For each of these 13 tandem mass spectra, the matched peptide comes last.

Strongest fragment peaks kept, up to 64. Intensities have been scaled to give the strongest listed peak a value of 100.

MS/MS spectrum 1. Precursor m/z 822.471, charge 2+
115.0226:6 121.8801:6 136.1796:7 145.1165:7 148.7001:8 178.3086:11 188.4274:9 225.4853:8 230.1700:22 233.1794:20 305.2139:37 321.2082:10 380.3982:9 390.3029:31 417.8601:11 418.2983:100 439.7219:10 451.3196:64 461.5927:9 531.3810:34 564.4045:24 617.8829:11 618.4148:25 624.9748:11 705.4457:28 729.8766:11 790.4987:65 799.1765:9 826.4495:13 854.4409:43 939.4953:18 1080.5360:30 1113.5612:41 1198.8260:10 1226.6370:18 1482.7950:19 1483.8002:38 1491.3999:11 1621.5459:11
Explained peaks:
ion	m/z
y1	451.32
y2	564.40
y4	790.50
y5	939.50
y7	1113.56
y8	1226.64
b1	418.30
b2	531.38
b3	618.41
b4	705.45
b5	854.44
b7	1080.54
a1	390.30
a5	826.45
cleaved tag	305.21
Peptide matches:
* [+304.2071]-ILSSC[+45.9877]PEIK[+304.2071] [0.90]
Source protein: Pyridoxal phosphate homeostasis protein (Plpbp, Q9Z2Y8); Protein's organism: Mus musculus; Neutral mass: 1642.927 Da

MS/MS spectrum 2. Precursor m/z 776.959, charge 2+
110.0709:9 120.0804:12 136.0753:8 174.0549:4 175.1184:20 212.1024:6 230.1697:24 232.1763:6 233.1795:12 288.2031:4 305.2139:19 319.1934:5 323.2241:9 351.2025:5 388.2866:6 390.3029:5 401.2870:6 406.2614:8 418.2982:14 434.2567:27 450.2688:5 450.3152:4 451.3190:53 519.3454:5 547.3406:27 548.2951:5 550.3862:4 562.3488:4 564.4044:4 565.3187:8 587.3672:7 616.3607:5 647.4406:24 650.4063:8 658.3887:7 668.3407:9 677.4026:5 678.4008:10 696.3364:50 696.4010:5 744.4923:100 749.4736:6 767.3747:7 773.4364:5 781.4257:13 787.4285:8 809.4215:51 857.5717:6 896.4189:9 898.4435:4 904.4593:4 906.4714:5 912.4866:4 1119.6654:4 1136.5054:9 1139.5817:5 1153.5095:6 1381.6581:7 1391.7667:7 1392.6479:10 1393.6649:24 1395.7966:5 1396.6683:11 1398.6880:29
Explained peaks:
ion	m/z
y1	451.32
y2	550.39
y3	647.44
y4	744.49
y5	857.57
y7	1119.67
b1	434.26
b2	547.34
b3	696.34
b4	809.42
b5	906.47
a1	406.26
a2	519.35
a3	668.34
a4	781.43
cleaved tag	305.21
Peptide matches:
* [+304.2071]-ELC[+45.9877]LPPVK[+304.2071] [0.90]
Source protein: Iron-sulfur cluster assembly enzyme ISCU (Iscu, Q9D7P6); Protein's organism: Mus musculus; Neutral mass: 1551.903 Da

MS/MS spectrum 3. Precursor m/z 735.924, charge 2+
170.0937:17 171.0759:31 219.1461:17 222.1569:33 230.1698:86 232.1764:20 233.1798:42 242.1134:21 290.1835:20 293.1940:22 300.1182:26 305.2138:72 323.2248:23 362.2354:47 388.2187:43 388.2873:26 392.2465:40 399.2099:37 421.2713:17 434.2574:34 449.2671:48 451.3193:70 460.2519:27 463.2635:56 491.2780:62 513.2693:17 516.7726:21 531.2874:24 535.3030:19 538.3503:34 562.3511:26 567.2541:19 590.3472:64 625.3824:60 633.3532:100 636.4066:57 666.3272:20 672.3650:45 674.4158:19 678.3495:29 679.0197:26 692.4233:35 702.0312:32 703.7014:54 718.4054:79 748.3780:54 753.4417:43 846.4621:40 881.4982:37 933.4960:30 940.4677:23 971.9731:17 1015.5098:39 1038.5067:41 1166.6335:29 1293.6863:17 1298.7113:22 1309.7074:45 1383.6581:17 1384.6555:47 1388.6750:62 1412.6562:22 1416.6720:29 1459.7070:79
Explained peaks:
ion	m/z
y1	451.32
y2	538.35
y3	625.38
y4	753.44
y5	881.50
b1	362.24
b2	491.28
b3	590.35
b4	718.41
b5	846.46
b6	933.50
a3	562.35
cleaved tag	305.21
Peptide matches:
* (tmtpro)-GEVQQSSK(tmtpro) [0.99]
Molecular formula: C50[13C]14H109N13[15N]4O21; Theoretical neutral mass: 1469.8335 Da; Source protein: Cingulin (Cgn, P59242); Protein's organism: Mus musculus; Neutral mass: 1469.833 Da

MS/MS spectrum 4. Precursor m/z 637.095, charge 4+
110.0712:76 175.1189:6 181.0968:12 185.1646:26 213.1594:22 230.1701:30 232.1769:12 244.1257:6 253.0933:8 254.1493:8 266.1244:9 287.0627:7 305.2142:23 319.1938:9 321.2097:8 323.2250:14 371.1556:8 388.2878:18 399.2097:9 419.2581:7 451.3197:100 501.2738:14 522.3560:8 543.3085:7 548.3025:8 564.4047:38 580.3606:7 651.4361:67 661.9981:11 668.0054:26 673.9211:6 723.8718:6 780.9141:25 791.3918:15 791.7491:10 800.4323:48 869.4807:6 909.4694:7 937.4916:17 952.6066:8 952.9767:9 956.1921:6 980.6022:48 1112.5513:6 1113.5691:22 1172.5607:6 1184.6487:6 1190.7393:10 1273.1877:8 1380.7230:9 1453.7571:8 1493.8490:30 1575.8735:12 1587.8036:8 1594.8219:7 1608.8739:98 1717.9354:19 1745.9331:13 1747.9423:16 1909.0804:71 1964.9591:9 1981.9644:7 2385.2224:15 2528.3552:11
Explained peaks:
ion	m/z
y1	451.32
y2	564.40
y3	651.44
y4	800.43
y5	937.49
b1	419.26
b2	548.30
b3	980.60
b5	1190.74
b8	1493.85
b9	1608.87
b10	1745.93
b12	1981.96
a3	952.61
a10	1717.94
precursor^2	1273.19
int DH	253.09
int HC[+45.9877]	287.06
immonium H	110.07
cleaved tag	305.21
Peptide matches:
* [+304.2071]-NEK[+304.2071]PLTSDDHC[+45.9877]SLK[+304.2071] [0.90]
Source protein: Myomesin-1 (Myom1, Q62234); Protein's organism: Mus musculus; Neutral mass: 2544.351 Da

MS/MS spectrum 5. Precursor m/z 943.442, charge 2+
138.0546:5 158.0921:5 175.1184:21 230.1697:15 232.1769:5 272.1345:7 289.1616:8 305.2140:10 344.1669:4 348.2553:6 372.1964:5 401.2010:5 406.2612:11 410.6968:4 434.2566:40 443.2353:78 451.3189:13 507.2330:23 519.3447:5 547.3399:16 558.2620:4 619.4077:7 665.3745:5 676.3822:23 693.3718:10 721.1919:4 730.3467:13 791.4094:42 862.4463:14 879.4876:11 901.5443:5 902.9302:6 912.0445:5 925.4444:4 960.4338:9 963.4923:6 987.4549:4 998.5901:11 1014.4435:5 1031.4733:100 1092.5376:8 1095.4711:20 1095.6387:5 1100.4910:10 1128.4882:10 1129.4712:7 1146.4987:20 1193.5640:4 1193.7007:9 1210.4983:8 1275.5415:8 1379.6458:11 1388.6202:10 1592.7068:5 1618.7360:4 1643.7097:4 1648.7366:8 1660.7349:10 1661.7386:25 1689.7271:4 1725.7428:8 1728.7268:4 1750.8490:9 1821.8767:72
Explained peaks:
ion	m/z
y1	175.12
y2	289.16
y4	507.23
y10	1095.47
y11	1210.50
b1	434.26
b2	547.34
b3	676.38
b4	791.41
b5	862.45
b6	963.49
b7	1092.54
b10	1379.65
y1-NH3	158.09
y2-NH3	272.13
y3-CH4SO	372.20
y4-CH4SO	443.24
y5-CH4SO	558.26
y7-CH4SO	730.35
y9-CH4SO	960.43
y10-CH4SO	1031.47
y11-CH4SO	1146.50
y12-CH4SO	1275.54
y13-CH4SO	1388.62
a1	406.26
a2	519.34
cleaved tag	305.21
Peptide matches:
* (tmtpro)-ELEDATETADAM(ox)NR [0.99]
Molecular formula: C69[13C]7H125N19[15N]2O32S; Theoretical neutral mass: 1884.8696 Da; Source protein: Myosin-9 (Myh9, Q8VDD5); Protein's organism: Mus musculus; Neutral mass: 1884.869 Da

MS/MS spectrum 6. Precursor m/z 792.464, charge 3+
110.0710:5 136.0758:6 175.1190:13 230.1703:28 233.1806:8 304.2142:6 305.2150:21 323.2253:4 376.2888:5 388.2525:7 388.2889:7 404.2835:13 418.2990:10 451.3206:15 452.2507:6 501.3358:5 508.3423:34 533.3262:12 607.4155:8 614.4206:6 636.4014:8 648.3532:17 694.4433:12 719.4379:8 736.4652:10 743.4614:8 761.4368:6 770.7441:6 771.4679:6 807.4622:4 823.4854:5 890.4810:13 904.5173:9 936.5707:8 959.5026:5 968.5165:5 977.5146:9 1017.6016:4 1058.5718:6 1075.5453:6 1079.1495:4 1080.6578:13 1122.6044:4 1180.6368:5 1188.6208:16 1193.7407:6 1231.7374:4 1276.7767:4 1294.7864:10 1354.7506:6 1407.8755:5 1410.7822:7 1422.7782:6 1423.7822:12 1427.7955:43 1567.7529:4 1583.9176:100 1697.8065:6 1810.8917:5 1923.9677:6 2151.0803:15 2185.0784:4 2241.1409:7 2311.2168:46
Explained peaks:
ion	m/z
y1	451.32
y2	508.34
y3	636.40
y6	968.52
b1	418.30
b2	533.33
b4	1080.66
b5	1193.74
b6	1294.79
b7	1407.88
y4-CH4SO	719.44
y6-CH4SO	904.52
y7-CH4SO	1017.60
y9-CH4SO	1231.74
b6-H2O	1276.78
cleaved tag	305.22
Peptide matches:
* (tmtpro)-LDK(tmtpro)DLTIGQM(ox)QGK(tmtpro) [0.98]
Molecular formula: C85[13C]21H182N20[15N]6O31S; Theoretical neutral mass: 2374.3712 Da; Source protein: Protein phosphatase methylesterase 1 (Ppme1, Q8BVQ5); Protein's organism: Mus musculus; Neutral mass: 2374.370 Da

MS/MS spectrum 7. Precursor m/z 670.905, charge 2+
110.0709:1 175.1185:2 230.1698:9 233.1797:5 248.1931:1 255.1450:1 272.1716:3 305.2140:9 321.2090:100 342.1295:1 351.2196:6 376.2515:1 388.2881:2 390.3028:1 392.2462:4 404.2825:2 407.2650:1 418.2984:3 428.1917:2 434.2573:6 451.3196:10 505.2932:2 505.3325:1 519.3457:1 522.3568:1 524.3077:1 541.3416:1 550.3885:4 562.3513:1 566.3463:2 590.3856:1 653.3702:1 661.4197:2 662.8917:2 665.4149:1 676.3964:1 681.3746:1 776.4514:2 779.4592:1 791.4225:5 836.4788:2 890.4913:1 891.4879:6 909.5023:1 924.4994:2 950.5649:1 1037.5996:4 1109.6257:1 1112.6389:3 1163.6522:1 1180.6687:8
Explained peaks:
ion	m/z
y1	451.32
y2	550.39
y3	665.41
y4	779.46
y5	836.48
b1	392.25
b2	505.33
b3	562.35
b4	676.40
b5	791.42
b6	890.49
cleaved tag	305.21
Peptide matches:
* (tmtpro)-SLGNDVK(tmtpro) [0.90]
Molecular formula: C46[13C]14H103N11[15N]4O18; Theoretical neutral mass: 1339.7957 Da; Neutral mass: 1339.795 Da

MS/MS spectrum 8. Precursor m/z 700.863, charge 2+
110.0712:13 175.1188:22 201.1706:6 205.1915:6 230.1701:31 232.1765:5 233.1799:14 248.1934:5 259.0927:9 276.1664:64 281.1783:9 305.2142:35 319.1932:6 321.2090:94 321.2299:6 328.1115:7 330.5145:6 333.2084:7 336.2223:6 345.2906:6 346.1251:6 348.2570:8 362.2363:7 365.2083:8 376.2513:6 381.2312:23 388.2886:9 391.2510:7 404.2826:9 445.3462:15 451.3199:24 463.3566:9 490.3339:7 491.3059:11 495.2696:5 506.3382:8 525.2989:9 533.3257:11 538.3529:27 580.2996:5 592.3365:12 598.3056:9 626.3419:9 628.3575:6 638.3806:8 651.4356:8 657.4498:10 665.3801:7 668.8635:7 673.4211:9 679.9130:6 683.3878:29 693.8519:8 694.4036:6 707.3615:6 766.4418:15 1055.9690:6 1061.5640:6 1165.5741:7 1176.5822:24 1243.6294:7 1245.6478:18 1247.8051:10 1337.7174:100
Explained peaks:
ion	m/z
y1	175.12
y2	276.17
b1	362.24
b2	525.30
b3	638.38
b4	766.44
b7-CH4SO	1061.56
precursor-CH4SO^2	668.86
cleaved tag	305.21
Peptide matches:
* (tmtpro)-GYLQPM(ox)DTR [0.90]
Molecular formula: C54[13C]7H98N14[15N]2O19S; Theoretical neutral mass: 1399.7090 Da; Source protein: Trafficking protein particle complex subunit 13 (Trappc13, Q3TIR1); Protein's organism: Mus musculus; Neutral mass: 1399.711 Da

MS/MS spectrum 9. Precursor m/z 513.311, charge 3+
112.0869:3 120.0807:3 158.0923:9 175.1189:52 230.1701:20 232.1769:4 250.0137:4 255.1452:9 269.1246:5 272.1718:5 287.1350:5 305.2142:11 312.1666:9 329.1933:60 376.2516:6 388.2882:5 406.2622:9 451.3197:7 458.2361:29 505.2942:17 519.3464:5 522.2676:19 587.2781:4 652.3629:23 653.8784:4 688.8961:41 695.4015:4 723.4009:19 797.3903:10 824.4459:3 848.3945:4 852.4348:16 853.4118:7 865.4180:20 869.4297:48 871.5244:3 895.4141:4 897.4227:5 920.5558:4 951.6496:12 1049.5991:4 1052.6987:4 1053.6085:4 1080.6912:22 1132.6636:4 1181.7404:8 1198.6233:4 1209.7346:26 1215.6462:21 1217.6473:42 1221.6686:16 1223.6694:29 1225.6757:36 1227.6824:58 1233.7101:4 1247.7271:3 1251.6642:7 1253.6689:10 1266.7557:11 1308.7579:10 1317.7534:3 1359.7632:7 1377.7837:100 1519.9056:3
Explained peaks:
ion	m/z
y1	175.12
y2	272.17
y3	329.19
y4	458.24
y5	587.28
y7	1132.66
b1	406.26
b2	519.35
b3	951.65
b4	1080.69
b5	1209.73
b6	1266.76
y1-NH3	158.09
y2-NH3	255.15
y3-NH3	312.17
a4	1052.70
a5	1181.74
immonium R-NH3	112.09
cleaved tag	305.21
Peptide matches:
* (tmtpro)-TLK(tmtpro)EEGPR [0.99]
Molecular formula: C55[13C]14H118N14[15N]4O20; Theoretical neutral mass: 1536.9121 Da; Source protein: UDP-N-acetylglucosamine transporter (Slc35a3, Q8R1T4); Protein's organism: Mus musculus; Neutral mass: 1536.911 Da

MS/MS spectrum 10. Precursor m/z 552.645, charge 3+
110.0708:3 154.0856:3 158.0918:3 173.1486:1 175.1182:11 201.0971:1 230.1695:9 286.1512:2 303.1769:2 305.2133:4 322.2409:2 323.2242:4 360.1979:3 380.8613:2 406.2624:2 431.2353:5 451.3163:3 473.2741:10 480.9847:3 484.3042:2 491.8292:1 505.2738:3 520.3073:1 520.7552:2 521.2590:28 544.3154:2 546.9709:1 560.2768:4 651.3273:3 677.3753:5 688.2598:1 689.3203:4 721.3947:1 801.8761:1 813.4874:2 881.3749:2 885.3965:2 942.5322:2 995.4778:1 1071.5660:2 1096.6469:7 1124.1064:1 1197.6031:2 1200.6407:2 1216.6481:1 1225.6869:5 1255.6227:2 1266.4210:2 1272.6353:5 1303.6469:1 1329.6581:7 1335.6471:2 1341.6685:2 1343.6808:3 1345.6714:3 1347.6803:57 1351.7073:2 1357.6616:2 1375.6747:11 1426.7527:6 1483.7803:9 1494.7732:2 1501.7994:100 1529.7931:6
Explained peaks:
ion	m/z
y1	175.12
y2	303.18
y3	431.24
y4	560.28
y5	689.32
b1	406.26
b3^2	484.30
b4	1096.65
b5	1225.69
b6^2	677.38
y1-NH3	158.09
y2-NH3	286.15
precursor-NH3^3	546.97
cleaved tag	305.21
Peptide matches:
* (tmtpro)-TK(tmtpro)EEEQQR [0.90]
Molecular formula: C57[13C]14H120N16[15N]4O24; Theoretical neutral mass: 1654.9135 Da; Neutral mass: 1654.913 Da

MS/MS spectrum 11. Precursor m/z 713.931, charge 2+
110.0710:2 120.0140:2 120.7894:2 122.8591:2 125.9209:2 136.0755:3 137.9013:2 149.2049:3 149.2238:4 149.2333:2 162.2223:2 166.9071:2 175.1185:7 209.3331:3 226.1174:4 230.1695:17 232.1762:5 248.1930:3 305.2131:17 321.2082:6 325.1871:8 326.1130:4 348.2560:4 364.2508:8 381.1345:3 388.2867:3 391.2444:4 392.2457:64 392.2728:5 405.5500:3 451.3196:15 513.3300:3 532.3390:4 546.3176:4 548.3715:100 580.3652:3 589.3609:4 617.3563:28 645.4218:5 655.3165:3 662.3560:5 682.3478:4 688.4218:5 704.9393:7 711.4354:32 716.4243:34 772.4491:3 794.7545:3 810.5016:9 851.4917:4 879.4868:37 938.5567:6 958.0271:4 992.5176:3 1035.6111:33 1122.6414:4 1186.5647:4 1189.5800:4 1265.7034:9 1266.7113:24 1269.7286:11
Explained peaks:
ion	m/z
y1	451.32
y2	548.37
y3	711.44
y4	810.50
y6	938.56
y7	1035.61
b1	392.25
b3	546.32
b4	617.36
b5	716.42
b6	879.49
a1	364.25
a4	589.36
a6	851.49
int PGA	226.12
int PGAV	325.19
immonium Y	136.08
cleaved tag	305.21
Peptide matches:
* (tmtpro)-SPGAVYPK(tmtpro) [0.99]
Molecular formula: C54[13C]14H109N11[15N]4O17; Theoretical neutral mass: 1425.8477 Da; Source protein: CD2-associated protein (Cd2ap, Q9JLQ0); Protein's organism: Mus musculus; Neutral mass: 1425.847 Da

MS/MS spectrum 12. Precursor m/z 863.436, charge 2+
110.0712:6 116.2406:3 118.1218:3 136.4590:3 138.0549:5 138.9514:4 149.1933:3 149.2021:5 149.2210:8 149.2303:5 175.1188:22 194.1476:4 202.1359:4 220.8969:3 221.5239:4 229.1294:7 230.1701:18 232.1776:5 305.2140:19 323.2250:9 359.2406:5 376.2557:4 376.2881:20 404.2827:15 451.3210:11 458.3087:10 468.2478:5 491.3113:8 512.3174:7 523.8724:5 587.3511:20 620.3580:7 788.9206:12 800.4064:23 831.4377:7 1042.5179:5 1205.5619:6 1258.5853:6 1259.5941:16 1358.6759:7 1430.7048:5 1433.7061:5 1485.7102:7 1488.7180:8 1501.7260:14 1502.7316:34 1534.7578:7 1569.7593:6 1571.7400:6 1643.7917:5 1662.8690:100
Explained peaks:
ion	m/z
y1	175.12
y3	359.24
y4	458.31
y5	587.35
b1	404.28
b2	491.31
b3	620.36
y2-NH3	229.13
y9-CH4SO	1042.52
y11-CH4SO	1258.59
a1	376.29
precursor-CH4SO^2	831.44
cleaved tag	305.21
Peptide matches:
* (tmtpro)-VSEQEM(ox)DEVIAR [0.99]
Molecular formula: C65[13C]7H121N17[15N]2O27S; Theoretical neutral mass: 1724.8576 Da; Source protein: PDZ domain-containing protein 2 (Pdzd2, E9Q1M1); Protein's organism: Mus musculus; Neutral mass: 1724.857 Da

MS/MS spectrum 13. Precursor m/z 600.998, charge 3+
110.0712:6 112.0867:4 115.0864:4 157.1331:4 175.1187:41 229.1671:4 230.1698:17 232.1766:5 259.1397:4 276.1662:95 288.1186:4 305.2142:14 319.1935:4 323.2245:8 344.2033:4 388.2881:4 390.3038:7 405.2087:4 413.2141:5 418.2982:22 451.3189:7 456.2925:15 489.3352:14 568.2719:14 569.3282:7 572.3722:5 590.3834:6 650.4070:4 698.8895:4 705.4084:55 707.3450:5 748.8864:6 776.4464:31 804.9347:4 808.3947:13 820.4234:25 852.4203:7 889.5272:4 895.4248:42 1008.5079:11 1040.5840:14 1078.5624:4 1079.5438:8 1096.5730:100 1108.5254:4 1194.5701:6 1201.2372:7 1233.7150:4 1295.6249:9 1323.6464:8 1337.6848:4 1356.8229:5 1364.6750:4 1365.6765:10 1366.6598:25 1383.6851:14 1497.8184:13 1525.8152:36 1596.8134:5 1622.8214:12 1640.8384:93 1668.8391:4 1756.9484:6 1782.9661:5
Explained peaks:
ion	m/z
y1	175.12
y2	276.17
y3	405.21
y4	568.27
y6^2	413.21
y9	1096.57
y12	1383.69
b1	418.30
b2	489.34
b3	590.38
b4	705.41
b5	776.45
b6	889.53
b9	1233.72
b10^2	698.89
b11	1525.82
y2-NH3	259.14
y5-NH3	707.35
y6-NH3	808.39
y7-NH3	895.42
y8-NH3	1008.51
y9-H2O	1078.56
y9-NH3	1079.54
y10-NH3	1194.57
y11-NH3	1295.62
y12-H2O	1365.68
y12-NH3	1366.66
b3-H2O	572.37
b12-H2O^2	804.93
a1	390.30
a11	1497.82
int ATD	288.12
immonium R-NH3	112.09
cleaved tag	305.21
Peptide matches:
* (tmtpro)-IATDALSTRYETR [0.99]
Molecular formula: C71[13C]7H130N20[15N]2O26; Theoretical neutral mass: 1799.9702 Da; Source protein: Mast cell carboxypeptidase A (Cpa3, P15089); Protein's organism: Mus musculus; Neutral mass: 1799.972 Da

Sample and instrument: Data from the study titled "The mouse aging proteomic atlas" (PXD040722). Source organism: Mus musculus. Enzyme: trypsin. Instrument for these spectra: Orbitrap Fusion Lumos.